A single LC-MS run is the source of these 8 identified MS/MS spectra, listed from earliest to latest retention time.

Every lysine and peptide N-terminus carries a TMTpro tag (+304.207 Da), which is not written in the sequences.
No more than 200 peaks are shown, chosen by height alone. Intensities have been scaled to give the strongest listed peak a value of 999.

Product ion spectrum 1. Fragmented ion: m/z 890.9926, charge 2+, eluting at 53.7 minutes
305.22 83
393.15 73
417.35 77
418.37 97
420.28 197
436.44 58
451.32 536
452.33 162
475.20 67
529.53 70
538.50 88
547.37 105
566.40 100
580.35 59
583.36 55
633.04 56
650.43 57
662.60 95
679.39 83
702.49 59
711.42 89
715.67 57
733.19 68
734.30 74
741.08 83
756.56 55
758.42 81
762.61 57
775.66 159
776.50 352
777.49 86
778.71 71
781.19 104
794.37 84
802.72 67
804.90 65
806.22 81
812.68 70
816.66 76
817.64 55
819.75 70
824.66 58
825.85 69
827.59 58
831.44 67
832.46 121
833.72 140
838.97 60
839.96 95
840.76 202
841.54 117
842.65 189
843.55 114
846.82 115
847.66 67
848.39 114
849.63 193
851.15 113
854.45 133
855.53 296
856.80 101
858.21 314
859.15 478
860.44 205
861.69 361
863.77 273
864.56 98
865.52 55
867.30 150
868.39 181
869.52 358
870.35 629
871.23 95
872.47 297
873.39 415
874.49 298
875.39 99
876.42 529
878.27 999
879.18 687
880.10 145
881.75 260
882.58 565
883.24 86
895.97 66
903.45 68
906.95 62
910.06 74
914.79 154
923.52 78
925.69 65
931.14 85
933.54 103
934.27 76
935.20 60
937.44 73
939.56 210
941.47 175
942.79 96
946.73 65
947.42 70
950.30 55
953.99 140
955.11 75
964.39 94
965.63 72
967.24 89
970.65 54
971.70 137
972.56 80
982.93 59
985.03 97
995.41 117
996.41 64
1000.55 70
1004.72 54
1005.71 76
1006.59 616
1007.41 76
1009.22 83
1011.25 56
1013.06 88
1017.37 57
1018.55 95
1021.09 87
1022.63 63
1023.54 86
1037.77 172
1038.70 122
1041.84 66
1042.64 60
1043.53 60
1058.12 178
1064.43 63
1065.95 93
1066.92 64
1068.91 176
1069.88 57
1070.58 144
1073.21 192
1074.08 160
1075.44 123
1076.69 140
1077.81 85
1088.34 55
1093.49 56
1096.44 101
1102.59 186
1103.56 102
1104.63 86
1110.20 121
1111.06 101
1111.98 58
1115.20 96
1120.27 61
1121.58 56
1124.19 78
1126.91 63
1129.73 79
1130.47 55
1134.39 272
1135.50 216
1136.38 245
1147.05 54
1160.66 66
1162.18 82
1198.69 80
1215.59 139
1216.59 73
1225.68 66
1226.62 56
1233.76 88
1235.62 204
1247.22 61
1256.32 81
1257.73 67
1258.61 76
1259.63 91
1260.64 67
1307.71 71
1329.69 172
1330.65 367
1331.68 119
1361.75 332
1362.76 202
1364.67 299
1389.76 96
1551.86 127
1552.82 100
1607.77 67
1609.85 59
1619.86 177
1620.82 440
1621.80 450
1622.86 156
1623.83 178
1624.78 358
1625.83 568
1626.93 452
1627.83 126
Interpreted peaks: 451.32 -> y1; 566.40 -> y2; 583.36 -> b2; 679.39 -> y3; 711.42 -> b3; 842.65 -> y4; 843.55 -> y4 M+1; 923.52 -> y5-H2O; 939.56 -> b5; 941.47 -> y5; 1070.58 -> y6; 1102.59 -> b6; 1103.56 -> b6 M+1; 1215.59 -> b7; 1216.59 -> b7 M+1; 1329.69 -> y8; 1330.65 -> b8; 1331.68 -> b8 M+1
Assignment: FMQEVYLDK [90%]
Theoretical neutral mass: 1779.9726 Da
Measured neutral mass: 1779.971 Da

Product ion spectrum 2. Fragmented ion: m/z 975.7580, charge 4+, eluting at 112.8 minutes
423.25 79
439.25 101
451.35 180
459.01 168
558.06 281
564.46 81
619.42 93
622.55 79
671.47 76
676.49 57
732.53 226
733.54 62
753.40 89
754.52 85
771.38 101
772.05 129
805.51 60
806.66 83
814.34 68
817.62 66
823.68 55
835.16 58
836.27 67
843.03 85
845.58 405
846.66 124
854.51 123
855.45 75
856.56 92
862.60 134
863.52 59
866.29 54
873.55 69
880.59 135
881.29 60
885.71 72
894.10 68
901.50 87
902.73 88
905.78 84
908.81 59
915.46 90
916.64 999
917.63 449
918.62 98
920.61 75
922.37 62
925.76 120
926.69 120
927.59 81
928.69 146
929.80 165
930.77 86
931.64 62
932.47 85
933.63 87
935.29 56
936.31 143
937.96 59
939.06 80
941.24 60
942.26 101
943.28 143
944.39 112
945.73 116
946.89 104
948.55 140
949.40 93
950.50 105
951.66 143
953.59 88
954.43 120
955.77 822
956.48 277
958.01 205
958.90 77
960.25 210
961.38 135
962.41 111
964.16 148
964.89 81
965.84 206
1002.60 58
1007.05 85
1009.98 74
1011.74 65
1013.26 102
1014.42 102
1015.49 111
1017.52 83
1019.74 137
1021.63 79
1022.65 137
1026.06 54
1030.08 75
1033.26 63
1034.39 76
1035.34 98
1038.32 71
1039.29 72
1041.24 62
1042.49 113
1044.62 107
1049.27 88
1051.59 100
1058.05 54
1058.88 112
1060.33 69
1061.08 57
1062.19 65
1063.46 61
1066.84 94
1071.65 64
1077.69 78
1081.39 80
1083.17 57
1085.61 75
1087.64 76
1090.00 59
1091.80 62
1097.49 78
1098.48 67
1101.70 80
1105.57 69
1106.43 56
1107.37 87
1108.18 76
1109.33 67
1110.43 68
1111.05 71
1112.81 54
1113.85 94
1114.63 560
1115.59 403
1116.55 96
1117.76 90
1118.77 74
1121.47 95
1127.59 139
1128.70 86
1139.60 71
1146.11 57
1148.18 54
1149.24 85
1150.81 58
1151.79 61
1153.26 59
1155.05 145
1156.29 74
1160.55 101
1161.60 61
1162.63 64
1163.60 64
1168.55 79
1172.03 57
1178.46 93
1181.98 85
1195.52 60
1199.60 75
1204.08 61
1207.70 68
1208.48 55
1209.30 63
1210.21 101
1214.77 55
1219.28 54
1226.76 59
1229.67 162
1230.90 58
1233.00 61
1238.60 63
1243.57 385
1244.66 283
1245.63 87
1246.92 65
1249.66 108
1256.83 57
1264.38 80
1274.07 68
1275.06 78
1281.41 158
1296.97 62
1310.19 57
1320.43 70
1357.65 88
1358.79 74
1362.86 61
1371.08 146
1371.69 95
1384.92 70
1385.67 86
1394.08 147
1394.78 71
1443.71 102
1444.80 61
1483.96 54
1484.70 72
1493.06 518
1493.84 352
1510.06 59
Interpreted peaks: 439.25 -> y3; 619.42 -> b3; 732.53 -> b4; 733.54 -> b4 M+1; 753.40 -> y6; 845.58 -> b5; 846.66 -> b5 M+1; 854.51 -> y7; 855.45 -> y7 M+1; 916.64 -> b6; 917.63 -> b6 M+1; 965.84 -> b16++; 1017.52 -> y8; 1042.49 -> y18++; 1114.63 -> y9; 1115.59 -> y9 M+1; 1243.57 -> y10; 1244.66 -> y10 M+1; 1443.71 -> y12; 1444.80 -> y12 M+1; 1493.06 -> y27++
Assignment: NSLLIAPM[+15.9949]PTASTAQILGNNESIEPYTSNIYTR [90%]
Theoretical neutral mass: 3898.9947 Da
Measured neutral mass: 3899.003 Da

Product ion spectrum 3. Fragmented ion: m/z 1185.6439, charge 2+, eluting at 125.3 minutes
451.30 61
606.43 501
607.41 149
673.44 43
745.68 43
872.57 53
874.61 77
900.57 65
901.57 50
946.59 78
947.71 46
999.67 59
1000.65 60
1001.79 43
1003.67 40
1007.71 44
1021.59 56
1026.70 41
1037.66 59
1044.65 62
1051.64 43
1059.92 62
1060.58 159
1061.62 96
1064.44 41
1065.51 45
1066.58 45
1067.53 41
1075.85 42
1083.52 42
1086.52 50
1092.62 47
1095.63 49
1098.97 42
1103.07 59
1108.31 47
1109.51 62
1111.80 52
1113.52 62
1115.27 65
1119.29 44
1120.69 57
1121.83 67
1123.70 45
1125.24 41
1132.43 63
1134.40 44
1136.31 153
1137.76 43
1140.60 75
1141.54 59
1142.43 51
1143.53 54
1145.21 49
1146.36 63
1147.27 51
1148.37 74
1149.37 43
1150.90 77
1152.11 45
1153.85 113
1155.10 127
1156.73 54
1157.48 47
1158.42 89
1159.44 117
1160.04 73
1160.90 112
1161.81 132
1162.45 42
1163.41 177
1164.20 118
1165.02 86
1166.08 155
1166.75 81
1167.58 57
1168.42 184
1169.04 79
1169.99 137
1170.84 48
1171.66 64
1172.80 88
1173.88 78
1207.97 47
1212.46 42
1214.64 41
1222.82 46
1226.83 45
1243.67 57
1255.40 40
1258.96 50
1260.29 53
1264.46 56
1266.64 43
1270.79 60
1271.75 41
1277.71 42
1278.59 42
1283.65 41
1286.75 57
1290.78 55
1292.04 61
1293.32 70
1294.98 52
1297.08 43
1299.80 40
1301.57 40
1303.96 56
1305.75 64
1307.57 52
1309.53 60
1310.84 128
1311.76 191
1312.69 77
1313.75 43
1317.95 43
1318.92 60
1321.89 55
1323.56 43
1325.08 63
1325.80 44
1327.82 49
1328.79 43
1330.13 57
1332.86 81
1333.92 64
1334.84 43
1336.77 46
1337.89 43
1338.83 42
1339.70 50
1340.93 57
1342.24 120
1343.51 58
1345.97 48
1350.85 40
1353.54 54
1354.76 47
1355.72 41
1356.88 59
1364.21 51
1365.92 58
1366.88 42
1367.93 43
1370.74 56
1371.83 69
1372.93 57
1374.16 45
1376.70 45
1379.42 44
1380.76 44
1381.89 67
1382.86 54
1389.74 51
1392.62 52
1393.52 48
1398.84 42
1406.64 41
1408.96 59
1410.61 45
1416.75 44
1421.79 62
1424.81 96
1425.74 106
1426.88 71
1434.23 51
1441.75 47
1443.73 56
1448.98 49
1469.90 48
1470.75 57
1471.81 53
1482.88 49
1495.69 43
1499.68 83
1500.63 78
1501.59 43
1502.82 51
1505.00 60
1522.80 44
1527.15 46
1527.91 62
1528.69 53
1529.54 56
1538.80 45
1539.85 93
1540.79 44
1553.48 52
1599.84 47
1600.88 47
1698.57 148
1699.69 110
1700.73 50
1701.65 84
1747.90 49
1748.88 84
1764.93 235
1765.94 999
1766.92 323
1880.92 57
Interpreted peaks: 606.43 -> b3; 900.57 -> y8; 946.59 -> b6; 947.71 -> b6 M+1; 999.67 -> y9; 1060.58 -> b7; 1061.62 -> b7 M+1; 1095.63 -> y10-NH3; 1140.60 -> b8-NH3; 1141.54 -> b8-NH3 M+1; 1310.84 -> y12; 1424.81 -> y13; 1425.74 -> y13 M+1; 1470.75 -> b11; 1471.81 -> b11 M+1; 1599.84 -> b12; 1600.88 -> b12 M+1; 1764.93 -> y16
Assignment: SVDPENNPTLVEVLEGVVR [90%]
Theoretical neutral mass: 2369.2763 Da
Measured neutral mass: 2369.273 Da

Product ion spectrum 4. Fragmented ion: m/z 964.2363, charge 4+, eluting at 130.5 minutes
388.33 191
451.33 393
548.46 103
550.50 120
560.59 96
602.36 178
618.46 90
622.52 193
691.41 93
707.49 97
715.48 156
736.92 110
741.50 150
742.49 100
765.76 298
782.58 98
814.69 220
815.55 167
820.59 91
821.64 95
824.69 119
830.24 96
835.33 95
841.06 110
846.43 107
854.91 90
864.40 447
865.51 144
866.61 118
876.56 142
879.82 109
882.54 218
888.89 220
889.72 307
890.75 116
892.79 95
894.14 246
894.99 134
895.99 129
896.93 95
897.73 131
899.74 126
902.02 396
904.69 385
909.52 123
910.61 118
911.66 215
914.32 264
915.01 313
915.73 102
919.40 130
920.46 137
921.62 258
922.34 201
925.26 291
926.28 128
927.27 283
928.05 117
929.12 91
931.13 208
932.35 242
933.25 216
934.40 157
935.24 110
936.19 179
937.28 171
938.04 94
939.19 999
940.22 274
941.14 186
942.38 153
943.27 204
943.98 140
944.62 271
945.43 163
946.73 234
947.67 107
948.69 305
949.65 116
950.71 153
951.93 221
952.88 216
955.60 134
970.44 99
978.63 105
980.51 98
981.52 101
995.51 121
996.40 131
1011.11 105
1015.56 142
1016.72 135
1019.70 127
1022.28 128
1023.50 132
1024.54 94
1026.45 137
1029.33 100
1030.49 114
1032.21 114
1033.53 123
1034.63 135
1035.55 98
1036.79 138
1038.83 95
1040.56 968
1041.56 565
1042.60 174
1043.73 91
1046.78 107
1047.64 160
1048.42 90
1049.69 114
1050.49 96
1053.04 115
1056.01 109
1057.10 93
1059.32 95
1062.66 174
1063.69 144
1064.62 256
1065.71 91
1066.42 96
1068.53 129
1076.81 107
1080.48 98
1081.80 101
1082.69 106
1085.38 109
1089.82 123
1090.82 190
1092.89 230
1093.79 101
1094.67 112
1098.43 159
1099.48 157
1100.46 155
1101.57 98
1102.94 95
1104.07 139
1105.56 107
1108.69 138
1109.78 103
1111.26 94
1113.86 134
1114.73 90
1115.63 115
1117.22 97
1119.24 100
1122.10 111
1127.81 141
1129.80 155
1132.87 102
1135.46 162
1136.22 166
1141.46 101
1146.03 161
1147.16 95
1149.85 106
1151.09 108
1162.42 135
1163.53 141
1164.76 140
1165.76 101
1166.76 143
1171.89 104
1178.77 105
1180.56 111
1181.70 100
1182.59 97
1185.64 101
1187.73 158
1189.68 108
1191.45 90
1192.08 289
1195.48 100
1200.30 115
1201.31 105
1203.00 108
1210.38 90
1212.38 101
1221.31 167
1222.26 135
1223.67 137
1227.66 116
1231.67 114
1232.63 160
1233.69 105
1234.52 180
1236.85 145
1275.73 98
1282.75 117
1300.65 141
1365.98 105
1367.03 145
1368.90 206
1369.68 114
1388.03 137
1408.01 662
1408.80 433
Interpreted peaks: 602.36 -> y6; 691.41 -> b4; 715.48 -> y7; 894.14 -> y14++; 909.52 -> b6; 1023.50 -> b7 or y10-NH3; 1040.56 -> y10; 1041.56 -> y10 M+1; 1094.67 -> b8; 1223.67 -> b9; 1408.01 -> b19++
Assignment: AALMFANAEEEFFYEEQGKPEVLGGPDTR [90%]
Theoretical neutral mass: 3852.9166 Da
Measured neutral mass: 3852.916 Da

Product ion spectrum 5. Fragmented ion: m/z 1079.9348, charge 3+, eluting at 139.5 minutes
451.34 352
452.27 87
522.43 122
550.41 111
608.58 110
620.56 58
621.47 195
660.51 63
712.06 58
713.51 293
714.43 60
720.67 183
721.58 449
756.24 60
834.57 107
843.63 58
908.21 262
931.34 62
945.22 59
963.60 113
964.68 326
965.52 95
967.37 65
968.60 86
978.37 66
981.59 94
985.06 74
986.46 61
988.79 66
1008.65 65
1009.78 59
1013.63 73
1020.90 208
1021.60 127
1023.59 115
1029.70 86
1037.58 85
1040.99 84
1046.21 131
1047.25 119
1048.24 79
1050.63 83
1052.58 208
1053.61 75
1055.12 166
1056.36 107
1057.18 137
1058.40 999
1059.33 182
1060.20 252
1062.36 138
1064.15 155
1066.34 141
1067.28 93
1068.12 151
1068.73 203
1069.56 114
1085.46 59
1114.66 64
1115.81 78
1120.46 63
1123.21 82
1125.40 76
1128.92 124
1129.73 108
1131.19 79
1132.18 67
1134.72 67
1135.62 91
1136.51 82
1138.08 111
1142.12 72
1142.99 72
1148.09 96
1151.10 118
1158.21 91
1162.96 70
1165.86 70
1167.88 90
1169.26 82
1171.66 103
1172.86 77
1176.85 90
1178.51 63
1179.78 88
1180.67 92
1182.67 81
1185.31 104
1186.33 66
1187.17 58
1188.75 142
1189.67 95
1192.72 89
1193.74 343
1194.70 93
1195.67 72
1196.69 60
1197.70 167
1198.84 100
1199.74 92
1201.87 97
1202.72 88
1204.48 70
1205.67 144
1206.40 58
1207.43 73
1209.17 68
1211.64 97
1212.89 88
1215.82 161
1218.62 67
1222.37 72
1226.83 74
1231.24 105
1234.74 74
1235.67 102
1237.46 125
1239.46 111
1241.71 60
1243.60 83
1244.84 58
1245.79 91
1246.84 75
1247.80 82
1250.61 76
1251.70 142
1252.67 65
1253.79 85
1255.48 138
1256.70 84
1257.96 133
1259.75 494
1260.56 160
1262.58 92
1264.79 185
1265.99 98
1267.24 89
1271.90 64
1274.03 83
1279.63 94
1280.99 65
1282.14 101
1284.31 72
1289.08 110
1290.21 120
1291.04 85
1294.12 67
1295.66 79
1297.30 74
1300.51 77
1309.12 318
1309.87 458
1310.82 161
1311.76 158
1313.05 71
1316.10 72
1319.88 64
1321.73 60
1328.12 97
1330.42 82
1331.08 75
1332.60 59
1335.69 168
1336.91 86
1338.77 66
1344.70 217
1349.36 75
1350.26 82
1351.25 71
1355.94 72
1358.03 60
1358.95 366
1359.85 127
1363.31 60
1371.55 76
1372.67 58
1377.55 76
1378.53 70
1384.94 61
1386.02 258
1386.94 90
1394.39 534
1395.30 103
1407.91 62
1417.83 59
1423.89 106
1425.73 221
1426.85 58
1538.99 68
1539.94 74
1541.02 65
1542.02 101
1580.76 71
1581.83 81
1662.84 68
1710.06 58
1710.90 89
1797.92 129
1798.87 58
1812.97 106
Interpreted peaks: 451.34 -> y1; 452.27 -> y1 M+1; 522.43 -> y2; 621.47 -> y3; 713.51 -> b7++; 720.67 -> y4; 834.57 -> y5; 908.21 -> b10++; 963.60 -> y6-H2O; 964.68 -> y14++ or b11++; 981.59 -> y6; 1013.63 -> b3; 1050.63 -> y7-H2O; 1068.73 -> y7; 1069.56 -> y7 M+1; 1180.67 -> y8-NH3; 1193.74 -> b15-H2O++; 1197.70 -> y8; 1198.84 -> y8 M+1; 1259.75 -> b16++; 1309.12 -> b17++; 1310.82 -> y9 or b6; 1358.95 -> b18++; 1394.39 -> b19++; 1423.89 -> y10; 1425.73 -> b7; 1426.85 -> b7 M+1; 1812.97 -> y13
Assignment: EKFPEADPYEIIESFNVVAK [99%]
Theoretical neutral mass: 3236.7791 Da
Measured neutral mass: 3236.783 Da

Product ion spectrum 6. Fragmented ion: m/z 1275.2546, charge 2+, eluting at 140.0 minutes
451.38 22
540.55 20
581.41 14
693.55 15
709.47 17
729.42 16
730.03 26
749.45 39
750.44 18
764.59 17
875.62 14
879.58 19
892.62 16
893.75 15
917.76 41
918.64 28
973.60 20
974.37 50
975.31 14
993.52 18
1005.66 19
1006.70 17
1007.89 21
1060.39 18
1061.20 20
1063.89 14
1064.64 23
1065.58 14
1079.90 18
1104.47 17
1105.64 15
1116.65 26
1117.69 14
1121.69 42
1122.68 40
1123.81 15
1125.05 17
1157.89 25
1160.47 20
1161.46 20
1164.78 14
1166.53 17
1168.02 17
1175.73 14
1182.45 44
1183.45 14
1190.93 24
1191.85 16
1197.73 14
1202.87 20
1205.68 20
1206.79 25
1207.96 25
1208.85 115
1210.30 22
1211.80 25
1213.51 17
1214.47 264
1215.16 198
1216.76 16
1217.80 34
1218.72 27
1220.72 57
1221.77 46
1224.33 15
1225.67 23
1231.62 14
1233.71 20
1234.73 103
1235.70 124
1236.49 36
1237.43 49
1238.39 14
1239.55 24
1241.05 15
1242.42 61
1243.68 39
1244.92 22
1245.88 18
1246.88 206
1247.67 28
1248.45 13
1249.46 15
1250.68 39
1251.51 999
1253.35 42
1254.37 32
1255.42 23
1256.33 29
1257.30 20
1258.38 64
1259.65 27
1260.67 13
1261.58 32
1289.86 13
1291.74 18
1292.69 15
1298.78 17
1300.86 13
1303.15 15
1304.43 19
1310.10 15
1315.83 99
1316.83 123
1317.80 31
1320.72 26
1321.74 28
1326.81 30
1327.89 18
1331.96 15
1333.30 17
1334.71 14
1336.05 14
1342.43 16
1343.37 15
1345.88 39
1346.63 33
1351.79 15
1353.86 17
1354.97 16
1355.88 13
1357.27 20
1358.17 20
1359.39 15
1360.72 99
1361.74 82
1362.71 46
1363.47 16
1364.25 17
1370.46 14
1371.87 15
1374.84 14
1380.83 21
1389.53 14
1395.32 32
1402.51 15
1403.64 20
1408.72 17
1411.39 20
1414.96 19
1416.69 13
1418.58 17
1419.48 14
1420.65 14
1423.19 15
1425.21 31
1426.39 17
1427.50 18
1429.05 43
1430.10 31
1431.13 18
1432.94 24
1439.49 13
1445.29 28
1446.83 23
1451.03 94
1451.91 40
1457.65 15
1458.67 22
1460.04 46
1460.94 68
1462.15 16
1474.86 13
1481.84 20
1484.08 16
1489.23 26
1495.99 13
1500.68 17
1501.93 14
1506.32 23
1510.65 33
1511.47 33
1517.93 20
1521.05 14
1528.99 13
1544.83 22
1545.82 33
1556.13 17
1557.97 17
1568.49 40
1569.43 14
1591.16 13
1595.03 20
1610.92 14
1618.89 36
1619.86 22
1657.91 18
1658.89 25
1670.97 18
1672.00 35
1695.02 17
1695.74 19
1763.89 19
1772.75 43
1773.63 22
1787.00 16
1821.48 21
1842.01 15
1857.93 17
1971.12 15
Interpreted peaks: 451.38 -> y1; 749.45 -> b4-NH3; 750.44 -> b4-NH3 M+1; 1121.69 -> b7; 1206.79 -> a8; 1217.80 -> b8-NH3; 1234.73 -> b8; 1315.83 -> y9; 1544.83 -> b11
Assignment: LYQGINQLPNVIQALEK [90%]
Theoretical neutral mass: 2548.4874 Da
Measured neutral mass: 2548.495 Da

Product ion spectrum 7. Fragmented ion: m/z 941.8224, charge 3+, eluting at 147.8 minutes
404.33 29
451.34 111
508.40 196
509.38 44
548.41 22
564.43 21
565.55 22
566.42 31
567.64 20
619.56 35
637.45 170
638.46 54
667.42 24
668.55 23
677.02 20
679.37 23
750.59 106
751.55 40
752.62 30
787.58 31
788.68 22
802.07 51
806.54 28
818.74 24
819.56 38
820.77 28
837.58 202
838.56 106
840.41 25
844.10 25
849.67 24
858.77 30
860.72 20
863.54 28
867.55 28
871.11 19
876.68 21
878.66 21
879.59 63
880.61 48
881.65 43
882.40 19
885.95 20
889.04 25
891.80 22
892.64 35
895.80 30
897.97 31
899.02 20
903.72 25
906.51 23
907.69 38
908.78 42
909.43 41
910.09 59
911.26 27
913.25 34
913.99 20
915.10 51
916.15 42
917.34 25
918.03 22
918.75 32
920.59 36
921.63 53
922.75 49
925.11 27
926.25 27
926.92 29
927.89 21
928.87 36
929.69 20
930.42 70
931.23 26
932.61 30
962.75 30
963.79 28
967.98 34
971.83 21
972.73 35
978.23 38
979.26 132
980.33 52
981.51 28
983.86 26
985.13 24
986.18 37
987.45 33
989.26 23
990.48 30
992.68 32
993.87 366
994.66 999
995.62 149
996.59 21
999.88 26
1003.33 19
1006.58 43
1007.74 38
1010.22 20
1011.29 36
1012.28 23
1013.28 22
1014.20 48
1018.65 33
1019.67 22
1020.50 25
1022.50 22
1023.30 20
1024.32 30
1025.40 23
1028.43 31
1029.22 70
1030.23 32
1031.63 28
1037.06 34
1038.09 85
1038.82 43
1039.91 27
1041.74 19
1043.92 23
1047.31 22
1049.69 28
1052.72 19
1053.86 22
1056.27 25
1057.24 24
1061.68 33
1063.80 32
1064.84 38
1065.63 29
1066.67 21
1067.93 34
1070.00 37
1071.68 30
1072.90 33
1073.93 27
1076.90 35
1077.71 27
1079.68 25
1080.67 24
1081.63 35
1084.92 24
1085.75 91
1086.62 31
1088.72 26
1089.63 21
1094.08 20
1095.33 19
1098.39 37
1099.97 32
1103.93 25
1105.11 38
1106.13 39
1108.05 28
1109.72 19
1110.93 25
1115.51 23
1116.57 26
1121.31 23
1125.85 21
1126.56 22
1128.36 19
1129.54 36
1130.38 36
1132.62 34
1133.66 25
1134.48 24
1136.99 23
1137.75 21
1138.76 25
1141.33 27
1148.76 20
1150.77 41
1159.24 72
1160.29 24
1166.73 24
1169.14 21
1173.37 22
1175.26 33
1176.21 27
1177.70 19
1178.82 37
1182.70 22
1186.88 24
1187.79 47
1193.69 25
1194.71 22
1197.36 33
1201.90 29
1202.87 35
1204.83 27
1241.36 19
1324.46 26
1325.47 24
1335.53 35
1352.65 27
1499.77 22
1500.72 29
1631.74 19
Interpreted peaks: 404.33 -> b1; 451.34 -> y1; 508.40 -> y2; 509.38 -> y2 M+1; 637.45 -> y3; 638.46 -> y3 M+1; 837.58 -> y5; 838.56 -> y5 M+1; 879.59 -> b5; 993.87 -> b14++
Assignment: VFQAENPFDFMENISLEGK [99%]
Theoretical neutral mass: 2822.4446 Da
Measured neutral mass: 2822.445 Da

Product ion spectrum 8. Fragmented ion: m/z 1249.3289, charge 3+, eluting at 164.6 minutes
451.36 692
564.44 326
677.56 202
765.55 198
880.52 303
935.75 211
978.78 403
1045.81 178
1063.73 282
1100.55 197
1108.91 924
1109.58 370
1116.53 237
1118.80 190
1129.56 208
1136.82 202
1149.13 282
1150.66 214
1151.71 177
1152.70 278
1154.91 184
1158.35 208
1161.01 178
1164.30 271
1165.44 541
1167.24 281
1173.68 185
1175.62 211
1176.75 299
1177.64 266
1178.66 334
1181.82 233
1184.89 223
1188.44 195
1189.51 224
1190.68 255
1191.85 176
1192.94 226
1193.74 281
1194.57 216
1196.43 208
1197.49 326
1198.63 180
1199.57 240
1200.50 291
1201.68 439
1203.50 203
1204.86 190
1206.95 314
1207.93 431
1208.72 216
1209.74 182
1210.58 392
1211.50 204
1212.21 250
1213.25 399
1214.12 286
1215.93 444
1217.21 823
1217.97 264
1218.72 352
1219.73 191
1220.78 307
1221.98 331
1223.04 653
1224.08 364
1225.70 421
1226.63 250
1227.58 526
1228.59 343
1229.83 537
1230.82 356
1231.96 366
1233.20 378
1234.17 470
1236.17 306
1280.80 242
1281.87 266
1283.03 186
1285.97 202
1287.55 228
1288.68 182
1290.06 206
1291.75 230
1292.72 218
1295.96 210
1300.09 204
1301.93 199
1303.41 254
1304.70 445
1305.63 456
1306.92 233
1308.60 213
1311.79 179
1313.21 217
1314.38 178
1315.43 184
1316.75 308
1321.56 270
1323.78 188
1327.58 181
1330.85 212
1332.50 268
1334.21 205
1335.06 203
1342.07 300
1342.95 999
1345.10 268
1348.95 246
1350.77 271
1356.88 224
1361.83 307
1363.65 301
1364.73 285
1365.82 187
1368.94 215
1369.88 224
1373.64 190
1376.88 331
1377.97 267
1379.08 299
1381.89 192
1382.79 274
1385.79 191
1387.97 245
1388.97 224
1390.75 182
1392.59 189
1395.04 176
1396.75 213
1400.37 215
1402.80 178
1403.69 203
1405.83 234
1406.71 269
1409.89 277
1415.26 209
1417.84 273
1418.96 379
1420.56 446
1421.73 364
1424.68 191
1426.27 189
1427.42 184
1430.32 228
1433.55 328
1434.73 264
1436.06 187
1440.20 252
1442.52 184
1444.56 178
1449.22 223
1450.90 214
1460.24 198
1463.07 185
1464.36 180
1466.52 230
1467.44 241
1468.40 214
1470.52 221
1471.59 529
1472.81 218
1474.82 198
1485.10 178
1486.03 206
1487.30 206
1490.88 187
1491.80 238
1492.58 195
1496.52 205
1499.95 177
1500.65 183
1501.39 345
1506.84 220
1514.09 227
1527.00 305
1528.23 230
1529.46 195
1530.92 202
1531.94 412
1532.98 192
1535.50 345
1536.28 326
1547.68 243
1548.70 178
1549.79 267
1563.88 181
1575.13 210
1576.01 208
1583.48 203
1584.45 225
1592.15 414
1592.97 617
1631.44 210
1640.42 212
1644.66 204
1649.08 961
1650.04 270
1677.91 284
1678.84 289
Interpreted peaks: 451.36 -> y1; 564.44 -> y2; 677.56 -> y3; 880.52 -> b5; 1063.73 -> y6; 1108.91 -> b16++; 1165.44 -> b17++; 1176.75 -> y7; 1177.64 -> y7 M+1; 1213.25 -> y17++; 1221.98 -> b18++; 1304.70 -> y8; 1305.63 -> y8 M+1; 1321.56 -> b9; 1342.07 -> b20++ or y19++; 1417.84 -> y9; 1420.56 -> b10; 1421.73 -> b10 M+1; 1433.55 -> y21++; 1530.92 -> y10; 1535.50 -> b23++; 1592.15 -> b24++; 1677.91 -> y11 or b12
Assignment: TLM[+15.9949]VDPSQEVQENYNFLLQLQEELLK [90%]
Theoretical neutral mass: 3744.9781 Da
Measured neutral mass: 3744.965 Da

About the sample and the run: Organism: Homo sapiens. Protease for the digest: trypsin. Mass spectrometer Orbitrap Fusion Lumos, fragmentation CID. Fragment masses are of low resolution, good to about 0.5 m/z.